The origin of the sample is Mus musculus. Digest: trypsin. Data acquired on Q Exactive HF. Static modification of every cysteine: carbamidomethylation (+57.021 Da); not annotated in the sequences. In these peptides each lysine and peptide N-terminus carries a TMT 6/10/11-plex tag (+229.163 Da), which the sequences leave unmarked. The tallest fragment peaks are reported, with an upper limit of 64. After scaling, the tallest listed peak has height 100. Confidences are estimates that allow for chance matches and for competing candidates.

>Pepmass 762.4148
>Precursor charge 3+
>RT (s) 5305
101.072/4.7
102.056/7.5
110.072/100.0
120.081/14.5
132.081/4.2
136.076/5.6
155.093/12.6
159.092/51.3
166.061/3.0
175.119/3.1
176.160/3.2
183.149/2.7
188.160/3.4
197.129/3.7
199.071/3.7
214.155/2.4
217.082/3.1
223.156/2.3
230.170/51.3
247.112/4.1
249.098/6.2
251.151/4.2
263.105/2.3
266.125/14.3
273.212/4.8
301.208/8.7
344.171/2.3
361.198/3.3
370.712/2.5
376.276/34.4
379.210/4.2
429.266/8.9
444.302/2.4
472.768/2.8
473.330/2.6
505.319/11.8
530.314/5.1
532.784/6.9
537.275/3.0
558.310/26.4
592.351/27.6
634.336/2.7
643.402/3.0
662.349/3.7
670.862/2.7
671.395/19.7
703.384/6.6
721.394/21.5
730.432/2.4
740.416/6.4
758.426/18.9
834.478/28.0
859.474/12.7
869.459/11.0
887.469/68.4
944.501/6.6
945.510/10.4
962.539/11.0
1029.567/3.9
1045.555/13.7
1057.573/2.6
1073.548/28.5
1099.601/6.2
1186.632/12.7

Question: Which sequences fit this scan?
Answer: AQELSEWIHQLESEK
P(correct): 99%
Other possibilities: none found

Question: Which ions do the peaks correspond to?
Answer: Imm-Q at 101.072; Imm-E at 102.056; Imm-H at 110.072; Imm-W at 159.092; int(SE-H2O) at 199.071; int(SE) at 217.082; int(IH-CO) at 223.156; whole tag at 230.170; int(IH) at 251.151; int(HQ) at 266.125; a1 at 273.212; b1 at 301.208; y4++ at 361.198; y1 at 376.276; int(IHQ) at 379.210; b2 at 429.266; y6-H2O++ at 472.768; y2 at 505.319; a3 at 530.314; b3 at 558.310; y3 at 592.351; a4 at 643.402; b9++ at 662.349; b4 at 671.395; y4-H2O at 703.384; y4 at 721.394; a5 at 730.432; b5-H2O at 740.416; b5 at 758.426; y5 at 834.478; a6 at 859.474; b6-H2O at 869.459; b6 at 887.469; y6-NH3 at 945.510; y6 at 962.539; a7 at 1045.555; b7 at 1073.548; y7 at 1099.601; b8 at 1186.632

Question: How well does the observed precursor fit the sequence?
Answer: The theoretical value, m/z 762.4108, yields a relative error of +5.3 ppm.

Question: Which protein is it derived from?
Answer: Troponin T, slow skeletal muscle (Tnnt1, O88346), residues 207 to 221.

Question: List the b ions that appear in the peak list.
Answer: b1, b2, b3, b4, b5, b6, b7, b8 and b9.